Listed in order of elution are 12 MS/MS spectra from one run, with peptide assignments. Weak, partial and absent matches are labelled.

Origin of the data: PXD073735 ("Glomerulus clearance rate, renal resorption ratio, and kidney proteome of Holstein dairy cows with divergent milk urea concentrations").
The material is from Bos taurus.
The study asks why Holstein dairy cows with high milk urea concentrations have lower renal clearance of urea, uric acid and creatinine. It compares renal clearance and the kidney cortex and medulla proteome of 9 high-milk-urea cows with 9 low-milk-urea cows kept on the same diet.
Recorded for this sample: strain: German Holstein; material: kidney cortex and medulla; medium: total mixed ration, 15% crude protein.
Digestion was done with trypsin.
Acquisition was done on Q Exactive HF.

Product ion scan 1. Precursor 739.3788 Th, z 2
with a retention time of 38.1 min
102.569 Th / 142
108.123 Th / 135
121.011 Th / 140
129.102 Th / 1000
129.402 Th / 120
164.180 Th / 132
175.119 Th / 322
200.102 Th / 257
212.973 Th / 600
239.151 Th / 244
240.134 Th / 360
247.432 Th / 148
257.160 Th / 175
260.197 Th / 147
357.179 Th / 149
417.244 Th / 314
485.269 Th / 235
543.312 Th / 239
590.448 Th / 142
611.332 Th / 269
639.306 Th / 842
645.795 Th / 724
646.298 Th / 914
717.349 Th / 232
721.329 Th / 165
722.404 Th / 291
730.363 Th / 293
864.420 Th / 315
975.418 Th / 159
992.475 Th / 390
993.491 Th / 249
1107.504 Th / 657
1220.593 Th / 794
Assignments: 175.119 = y1+; 417.244 = y3+; 717.349 = y6+; 864.420 = y7+; 992.475 = y8+; 1107.504 = y9+; 1220.593 = y10+; 257.160 = b2+; 485.269 = b4+; 239.151 = b2-H2O+; 240.134 = b2-NH3+; 730.363 = parent-NH3++
Rank 1: KQIDQFANDIER picked at isotope +1, confident

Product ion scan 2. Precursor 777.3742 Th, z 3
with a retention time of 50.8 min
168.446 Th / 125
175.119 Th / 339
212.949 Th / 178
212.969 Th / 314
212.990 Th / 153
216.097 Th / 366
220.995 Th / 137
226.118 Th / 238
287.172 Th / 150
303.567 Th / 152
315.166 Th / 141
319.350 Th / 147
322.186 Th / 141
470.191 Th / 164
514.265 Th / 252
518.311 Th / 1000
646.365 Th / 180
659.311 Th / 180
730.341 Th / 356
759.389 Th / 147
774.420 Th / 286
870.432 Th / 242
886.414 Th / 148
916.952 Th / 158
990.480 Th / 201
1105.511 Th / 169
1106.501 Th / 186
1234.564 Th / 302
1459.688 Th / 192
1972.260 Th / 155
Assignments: 175.119 = y1+; 322.186 = y2+; 518.311 = y4+; 646.365 = y5+; 774.420 = y6+; 1105.511 = y9+; 1234.564 = y10+; 1459.688 = y12+; 730.341 = y12++; 216.097 = b3+; 315.166 = b4+; 514.265 = b6+; 870.432 = b9+; 287.172 = a4+; 226.118 = int(QP)
Rank 1: SGAVQALDQPQEDSEQQPVFR picked at isotope +1, confident

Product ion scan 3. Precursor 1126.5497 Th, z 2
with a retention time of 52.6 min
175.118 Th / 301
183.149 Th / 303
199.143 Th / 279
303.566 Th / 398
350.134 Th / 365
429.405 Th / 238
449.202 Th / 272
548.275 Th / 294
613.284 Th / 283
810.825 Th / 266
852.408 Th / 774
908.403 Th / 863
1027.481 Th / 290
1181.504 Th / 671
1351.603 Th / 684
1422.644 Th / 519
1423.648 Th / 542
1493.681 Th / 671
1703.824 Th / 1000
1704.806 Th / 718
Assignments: 175.118 = y1+; 613.284 = y4+; 908.403 = y7+; 1181.504 = y10+; 1351.603 = y12+; 1422.644 = y13+; 1493.681 = y14+; 1703.824 = y16+; 852.408 = y16++; 199.143 = b2+; 548.275 = b5+; 350.134 = int(YGE); 449.202 = int(VYGE); 1423.648 = y13+ isotope
Rank 1: VVYGEPIAAGLGTDGTHHWDR picked at isotope +1, probable

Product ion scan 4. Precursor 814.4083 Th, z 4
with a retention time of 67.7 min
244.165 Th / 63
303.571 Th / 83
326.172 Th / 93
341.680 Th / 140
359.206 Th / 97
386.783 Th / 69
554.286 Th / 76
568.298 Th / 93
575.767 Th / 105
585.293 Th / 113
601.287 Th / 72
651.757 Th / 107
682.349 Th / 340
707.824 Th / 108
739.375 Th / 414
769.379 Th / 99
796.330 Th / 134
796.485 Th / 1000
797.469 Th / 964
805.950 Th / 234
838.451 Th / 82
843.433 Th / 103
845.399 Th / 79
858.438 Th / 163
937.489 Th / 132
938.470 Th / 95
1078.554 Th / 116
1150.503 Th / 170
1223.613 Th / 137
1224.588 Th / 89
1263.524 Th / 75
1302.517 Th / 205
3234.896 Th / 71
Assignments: 359.206 = y3+; 585.293 = y5+; 682.349 = y6+; 341.680 = y6++; 739.375 = y7+; 838.451 = y8+; 1224.588 = y12+; 843.433 = b10+; 1223.613 = b14+; 326.172 = int(PLD); 568.298 = int(PLDLE)
Rank 1: AAGSPPPPPAPDPAPLDLEPAAEEGAVGPPEPSR picked at isotope +1, possible

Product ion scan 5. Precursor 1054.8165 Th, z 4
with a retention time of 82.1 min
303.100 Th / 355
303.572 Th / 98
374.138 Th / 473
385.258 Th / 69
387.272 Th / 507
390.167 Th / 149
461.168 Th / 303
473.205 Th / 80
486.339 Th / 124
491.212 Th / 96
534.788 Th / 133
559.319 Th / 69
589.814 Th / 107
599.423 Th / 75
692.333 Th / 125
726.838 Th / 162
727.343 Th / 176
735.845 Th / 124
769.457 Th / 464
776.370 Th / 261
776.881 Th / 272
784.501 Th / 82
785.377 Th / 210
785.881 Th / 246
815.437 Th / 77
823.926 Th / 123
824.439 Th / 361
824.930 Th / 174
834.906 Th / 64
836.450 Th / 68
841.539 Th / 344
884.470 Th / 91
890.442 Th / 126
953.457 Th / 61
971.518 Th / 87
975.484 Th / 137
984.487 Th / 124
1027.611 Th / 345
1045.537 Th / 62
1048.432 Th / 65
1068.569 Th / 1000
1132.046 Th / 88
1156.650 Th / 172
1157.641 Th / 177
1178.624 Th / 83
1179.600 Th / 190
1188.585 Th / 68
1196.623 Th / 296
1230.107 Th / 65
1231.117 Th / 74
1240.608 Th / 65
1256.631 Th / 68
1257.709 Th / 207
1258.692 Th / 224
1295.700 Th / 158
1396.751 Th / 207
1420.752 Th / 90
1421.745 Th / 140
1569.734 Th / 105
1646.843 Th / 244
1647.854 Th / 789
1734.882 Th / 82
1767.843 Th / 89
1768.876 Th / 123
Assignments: 385.258 = y3+; 559.319 = y5+; 769.457 = y7+; 884.470 = y8+; 971.518 = y9+; 1068.569 = y10+; 534.788 = y10++; 1196.623 = y11+; 1295.700 = y12+; 1396.751 = y13+; 834.906 = b15++; 1178.624 = y11-H2O+; 1179.600 = y11-NH3+; 589.814 = y11-H2O++; 1231.117 = b24-NH3++
Rank 1: VVPPPQLDRESYEASVPISTPAGSLLLTVQPSDPLSSPLR picked at isotope +3, likely / VVPPPQ(deam)LDRESYEASVPISTPAGSLLLTVQPSDPLSSPLR picked at isotope +2, unlikely

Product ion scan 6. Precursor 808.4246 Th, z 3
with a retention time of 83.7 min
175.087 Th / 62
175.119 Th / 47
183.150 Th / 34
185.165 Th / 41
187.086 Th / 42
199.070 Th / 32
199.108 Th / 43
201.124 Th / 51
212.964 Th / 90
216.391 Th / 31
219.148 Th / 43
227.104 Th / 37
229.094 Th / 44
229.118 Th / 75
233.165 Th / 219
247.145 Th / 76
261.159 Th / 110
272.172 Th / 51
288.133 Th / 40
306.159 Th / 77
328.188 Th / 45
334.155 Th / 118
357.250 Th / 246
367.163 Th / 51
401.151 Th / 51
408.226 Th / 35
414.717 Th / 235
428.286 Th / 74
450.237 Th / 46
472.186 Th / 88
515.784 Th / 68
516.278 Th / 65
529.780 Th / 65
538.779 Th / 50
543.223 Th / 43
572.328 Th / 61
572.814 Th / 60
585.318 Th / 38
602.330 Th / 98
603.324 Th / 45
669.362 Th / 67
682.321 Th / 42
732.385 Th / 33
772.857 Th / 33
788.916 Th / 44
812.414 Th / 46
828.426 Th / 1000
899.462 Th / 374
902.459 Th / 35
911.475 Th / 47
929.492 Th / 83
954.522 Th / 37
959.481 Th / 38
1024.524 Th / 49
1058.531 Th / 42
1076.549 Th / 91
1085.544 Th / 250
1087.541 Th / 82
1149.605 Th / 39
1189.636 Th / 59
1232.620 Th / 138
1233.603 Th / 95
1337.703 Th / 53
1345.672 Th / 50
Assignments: 357.250 = y3+; 428.286 = y4+; 602.330 = y5+; 828.426 = y7+; 414.717 = y7++; 899.462 = y8+; 450.237 = y8++; 1085.544 = y9+; 1232.620 = y10+; 1345.672 = y11+; 929.492 = b8+; 1076.549 = b9+; 538.779 = b9++; 1189.636 = b10+; 199.070 = b2-H2O+; 812.414 = b7-H2O+; 911.475 = b8-H2O+; 1058.531 = b9-H2O+; 529.780 = b9-H2O++; 788.916 = b13-NH3++; 199.108 = int(PE-CO); 201.124 = int(DL-CO); 219.148 = int(VF-CO); 227.104 = int(PE); 229.118 = int(DL); 233.165 = int(FI-CO); 247.145 = int(VF); 261.159 = int(FI); 306.159 = int(FW-CO); 328.188 = int(DLV); 334.155 = int(FW); 401.151 = int(PEC(pam)); 408.226 = int(FIF); 472.186 = int(APEC(pam)); 682.321 = int(PEC(pam)APL)
Rank 1: ESKKEDLVFIFWAPEC(pam)APLK picked at isotope +2, probable

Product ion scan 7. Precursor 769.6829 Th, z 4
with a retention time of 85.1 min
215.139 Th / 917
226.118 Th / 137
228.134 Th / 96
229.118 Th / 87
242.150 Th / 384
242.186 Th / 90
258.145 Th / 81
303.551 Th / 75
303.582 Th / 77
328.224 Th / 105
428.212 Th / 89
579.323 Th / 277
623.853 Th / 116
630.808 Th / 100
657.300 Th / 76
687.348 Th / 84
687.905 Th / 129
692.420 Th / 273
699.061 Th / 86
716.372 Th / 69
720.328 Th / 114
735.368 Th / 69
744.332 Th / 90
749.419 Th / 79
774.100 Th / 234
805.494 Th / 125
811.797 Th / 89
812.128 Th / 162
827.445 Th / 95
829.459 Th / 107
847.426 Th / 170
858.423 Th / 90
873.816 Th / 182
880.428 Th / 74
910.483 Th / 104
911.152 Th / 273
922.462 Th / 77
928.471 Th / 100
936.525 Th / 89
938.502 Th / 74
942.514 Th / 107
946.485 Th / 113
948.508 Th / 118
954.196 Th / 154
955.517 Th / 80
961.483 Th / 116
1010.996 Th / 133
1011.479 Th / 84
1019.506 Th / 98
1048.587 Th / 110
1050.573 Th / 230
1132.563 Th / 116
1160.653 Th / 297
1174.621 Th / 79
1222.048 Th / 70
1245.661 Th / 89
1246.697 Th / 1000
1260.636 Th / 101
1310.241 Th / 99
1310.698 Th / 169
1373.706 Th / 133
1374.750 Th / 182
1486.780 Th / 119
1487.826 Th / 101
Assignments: 579.323 = y4+; 692.420 = y5+; 805.494 = y6+; 936.525 = y7+; 1050.573 = y8+; 1246.697 = y10+; 623.853 = y10++; 687.905 = y11++; 699.061 = y17+++; 1160.653 = y19++; 774.100 = y19+++; 811.797 = y20+++; 1310.241 = y22++; 873.816 = y22+++; 954.196 = y24+++; 215.139 = b2+; 328.224 = b3+; 226.118 = int(PQ); 229.118 = int(DL); 242.150 = int(LQ); 242.186 = int(LK); 428.212 = int(LQAD); 720.328 = int(PQHDIE); 812.128 = y20+++ isotope
Rank 1: TILQADLPQHDIEILKPVNMLLYIQR picked at isotope +1, probable

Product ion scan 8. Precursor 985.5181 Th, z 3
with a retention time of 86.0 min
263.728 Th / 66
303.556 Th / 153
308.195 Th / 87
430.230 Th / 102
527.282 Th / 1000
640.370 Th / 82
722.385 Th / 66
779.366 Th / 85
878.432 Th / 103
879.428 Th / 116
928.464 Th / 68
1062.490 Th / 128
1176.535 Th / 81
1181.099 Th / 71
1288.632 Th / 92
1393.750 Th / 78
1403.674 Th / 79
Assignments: 430.230 = y5+; 527.282 = y6+; 640.370 = y7+; 1062.490 = b9+; 1288.632 = b11+; 308.195 = int(IPP)
Rank 1: QEYVELGDQLLLLQSGDEIAVIPPISGG picked at isotope +1, possible

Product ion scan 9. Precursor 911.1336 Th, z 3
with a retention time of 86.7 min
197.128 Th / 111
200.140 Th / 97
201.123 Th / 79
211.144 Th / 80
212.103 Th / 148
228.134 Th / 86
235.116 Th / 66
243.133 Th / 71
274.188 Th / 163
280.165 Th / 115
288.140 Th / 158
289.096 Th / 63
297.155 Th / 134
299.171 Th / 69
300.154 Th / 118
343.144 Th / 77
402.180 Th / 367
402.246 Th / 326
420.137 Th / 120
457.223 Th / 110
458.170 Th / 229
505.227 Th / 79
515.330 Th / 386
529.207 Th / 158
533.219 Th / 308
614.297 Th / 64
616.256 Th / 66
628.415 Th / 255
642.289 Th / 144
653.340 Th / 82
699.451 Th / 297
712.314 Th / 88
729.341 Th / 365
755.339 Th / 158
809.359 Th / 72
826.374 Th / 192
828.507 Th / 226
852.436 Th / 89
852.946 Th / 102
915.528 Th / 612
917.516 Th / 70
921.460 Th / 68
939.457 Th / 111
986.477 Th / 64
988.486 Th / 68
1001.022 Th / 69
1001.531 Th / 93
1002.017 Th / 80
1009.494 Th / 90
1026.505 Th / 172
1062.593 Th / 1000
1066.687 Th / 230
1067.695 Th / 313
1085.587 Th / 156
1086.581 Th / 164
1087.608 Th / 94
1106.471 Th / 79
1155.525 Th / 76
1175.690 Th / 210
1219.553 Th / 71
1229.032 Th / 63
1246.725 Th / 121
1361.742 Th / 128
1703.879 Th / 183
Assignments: 274.188 = y2+; 402.246 = y3+; 515.330 = y4+; 628.415 = y5+; 699.451 = y6+; 915.528 = y8+; 1062.593 = y9+; 1175.690 = y10+; 1246.725 = y11+; 1361.742 = y12+; 1703.879 = y15+; 852.436 = y15++; 1001.022 = y18++; 288.140 = b2+; 402.180 = b3+; 533.219 = b4+; 729.341 = b6+; 1026.505 = b9+; 712.314 = b6-NH3+; 1009.494 = b9-NH3+; 505.227 = a4+; 197.128 = int(PV); 200.140 = int(QV-CO); 201.123 = int(SL); 211.144 = int(LP); 212.103 = int(PN); 228.134 = int(QV); 289.096 = int(C(pam)N); 300.154 = int(DAI); 343.144 = int(NMP); 420.137 = int(C(pam)NM); 458.170 = int(PNMD); 529.207 = int(PNMDA); 642.289 = int(PNMDAI); 852.946 = y15++ isotope; 1001.531 = y18++ isotope
Rank 1: IC(pam)NMPVPSLPNMDAIFSEALLQVR picked at isotope +2, confident

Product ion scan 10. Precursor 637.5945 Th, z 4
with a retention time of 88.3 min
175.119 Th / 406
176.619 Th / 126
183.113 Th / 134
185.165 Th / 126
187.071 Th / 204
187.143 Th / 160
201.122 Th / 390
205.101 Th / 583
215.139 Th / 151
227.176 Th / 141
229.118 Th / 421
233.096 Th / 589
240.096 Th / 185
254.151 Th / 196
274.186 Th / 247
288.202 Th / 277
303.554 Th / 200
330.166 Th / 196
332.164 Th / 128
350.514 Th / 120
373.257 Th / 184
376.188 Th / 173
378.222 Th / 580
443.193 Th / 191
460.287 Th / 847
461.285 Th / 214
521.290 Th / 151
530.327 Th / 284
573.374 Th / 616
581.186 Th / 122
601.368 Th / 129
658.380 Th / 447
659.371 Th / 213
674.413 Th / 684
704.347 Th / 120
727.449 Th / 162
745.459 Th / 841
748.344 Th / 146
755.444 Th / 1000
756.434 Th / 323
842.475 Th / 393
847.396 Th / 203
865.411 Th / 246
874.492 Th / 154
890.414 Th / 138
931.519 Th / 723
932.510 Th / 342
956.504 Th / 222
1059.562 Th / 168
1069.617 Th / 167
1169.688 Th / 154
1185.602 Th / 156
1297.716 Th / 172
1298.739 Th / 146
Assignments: 175.119 = y1+; 288.202 = y2+; 530.327 = y4+; 601.368 = y5+; 658.380 = y6+; 755.444 = y7+; 378.222 = y7++; 842.475 = y8+; 956.504 = y9+; 1069.617 = y10+; 1297.716 = y12+; 229.118 = b2+; 330.166 = b3+; 865.411 = b8+; 443.193 = b4-H2O+; 748.344 = b7-H2O+; 847.396 = b8-H2O+; 201.122 = a2+
Rank 1: LDTMGFTVLATVLDLNSPGALELR picked at isotope +1, confident

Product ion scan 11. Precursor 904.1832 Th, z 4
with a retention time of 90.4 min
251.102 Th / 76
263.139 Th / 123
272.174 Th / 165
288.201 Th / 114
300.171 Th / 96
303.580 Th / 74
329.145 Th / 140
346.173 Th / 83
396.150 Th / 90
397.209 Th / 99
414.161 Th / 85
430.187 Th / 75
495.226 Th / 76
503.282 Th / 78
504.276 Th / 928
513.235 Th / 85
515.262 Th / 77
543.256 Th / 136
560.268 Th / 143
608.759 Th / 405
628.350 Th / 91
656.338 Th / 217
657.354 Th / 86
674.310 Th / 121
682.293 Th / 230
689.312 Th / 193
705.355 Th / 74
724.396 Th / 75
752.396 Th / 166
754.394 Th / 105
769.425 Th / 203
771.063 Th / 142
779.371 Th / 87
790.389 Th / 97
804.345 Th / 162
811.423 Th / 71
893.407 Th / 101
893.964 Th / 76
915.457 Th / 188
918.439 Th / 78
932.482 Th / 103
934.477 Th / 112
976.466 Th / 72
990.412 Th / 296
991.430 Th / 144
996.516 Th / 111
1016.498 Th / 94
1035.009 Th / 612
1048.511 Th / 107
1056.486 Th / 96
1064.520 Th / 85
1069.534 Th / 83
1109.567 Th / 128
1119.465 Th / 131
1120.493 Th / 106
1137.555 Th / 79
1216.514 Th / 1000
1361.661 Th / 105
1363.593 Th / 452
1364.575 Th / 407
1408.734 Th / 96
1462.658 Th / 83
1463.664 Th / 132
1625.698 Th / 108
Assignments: 397.209 = y3+; 560.268 = y4+; 689.312 = y5+; 804.345 = y6+; 990.412 = y7+; 1119.465 = y8+; 1216.514 = y9+; 608.759 = y9++; 1363.593 = y10+; 682.293 = y10++; 1462.658 = y11+; 1625.698 = y12+; 543.256 = b4+; 656.338 = b5+; 769.425 = b6+; 932.482 = b7+; 1361.661 = b11+; 752.396 = b6-NH3+; 915.457 = b7-NH3+; 1016.498 = b8-NH3+; 515.262 = a4+; 251.102 = int(YS); 263.139 = int(YV); 272.174 = int(WL-CO); 300.171 = int(WL); 329.145 = int(VND); 513.235 = int(SYYV); 1463.664 = y11+ isotope
Rank 1: LENWLLYTVNDVIYSYYVFPEWDEYYSK picked at isotope +2, confident

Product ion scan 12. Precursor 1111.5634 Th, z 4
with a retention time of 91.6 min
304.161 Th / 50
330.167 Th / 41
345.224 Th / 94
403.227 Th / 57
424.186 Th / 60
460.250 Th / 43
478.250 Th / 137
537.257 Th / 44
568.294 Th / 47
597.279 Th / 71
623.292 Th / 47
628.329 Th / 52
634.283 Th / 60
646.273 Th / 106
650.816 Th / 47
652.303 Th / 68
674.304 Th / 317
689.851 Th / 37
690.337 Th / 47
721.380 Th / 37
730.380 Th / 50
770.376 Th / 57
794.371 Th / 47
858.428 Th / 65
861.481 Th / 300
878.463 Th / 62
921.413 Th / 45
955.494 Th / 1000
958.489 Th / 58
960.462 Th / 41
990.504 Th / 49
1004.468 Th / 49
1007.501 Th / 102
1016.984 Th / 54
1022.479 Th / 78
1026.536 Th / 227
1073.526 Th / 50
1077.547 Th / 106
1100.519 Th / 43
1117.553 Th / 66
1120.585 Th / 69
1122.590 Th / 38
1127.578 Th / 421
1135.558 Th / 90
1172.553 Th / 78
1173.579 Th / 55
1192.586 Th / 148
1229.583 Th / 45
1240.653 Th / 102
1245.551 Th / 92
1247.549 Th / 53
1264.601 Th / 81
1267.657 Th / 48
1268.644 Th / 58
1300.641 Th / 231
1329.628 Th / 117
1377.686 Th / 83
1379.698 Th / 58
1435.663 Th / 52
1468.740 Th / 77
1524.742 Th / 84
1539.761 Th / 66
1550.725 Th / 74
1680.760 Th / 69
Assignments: 345.224 = y3+; 460.250 = y4+; 730.380 = y7+; 858.428 = y8+; 955.494 = y9+; 478.250 = y9++; 1026.536 = y10+; 1127.578 = y11+; 1240.653 = y12+; 794.371 = b6+; 1022.479 = b8+; 1135.558 = b9+; 1264.601 = b10+; 1377.686 = b11+; 1524.742 = b12+; 1004.468 = b8-H2O+; 1117.553 = b9-H2O+; 330.167 = int(TLD); 424.186 = int(PYY)
Rank 1: EQPYYLDLIELFLQSSYQTEIGQTLDLITAPQGNVDLGR picked at isotope +2, possible / EQPYYLDLIELFLQSSYQTEIGQ(deam)TLDLITAPQGNVDLGR picked at isotope +1, unlikely / EQPYYLDLIELFLQ(deam)SSYQTEIGQTLDLITAPQGNVDLGR picked at isotope +1, unlikely / EQPYYLDLIELFLQSSYQ(deam)TEIGQTLDLITAPQGNVDLGR picked at isotope +1, unlikely